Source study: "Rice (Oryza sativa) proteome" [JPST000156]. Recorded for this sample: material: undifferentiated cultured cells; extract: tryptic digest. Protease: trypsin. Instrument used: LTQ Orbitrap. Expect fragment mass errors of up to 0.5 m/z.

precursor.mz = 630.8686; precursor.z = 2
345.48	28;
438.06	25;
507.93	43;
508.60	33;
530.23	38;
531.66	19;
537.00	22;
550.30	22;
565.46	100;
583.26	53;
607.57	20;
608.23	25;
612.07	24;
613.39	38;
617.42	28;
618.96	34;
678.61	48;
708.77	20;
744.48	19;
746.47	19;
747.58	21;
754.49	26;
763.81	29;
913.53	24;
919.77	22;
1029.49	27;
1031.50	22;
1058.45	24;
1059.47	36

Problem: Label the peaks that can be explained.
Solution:
y3 +IGR	345.48
y4 +Y	508.60
y5 +G	565.46
y6 +L	678.61
y8 +QI	919.77
b5	583.26

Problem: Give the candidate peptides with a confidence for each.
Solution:
  LVEQILGYIGR (99%)

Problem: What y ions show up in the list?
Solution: y3, y4, y5, y6 and y8.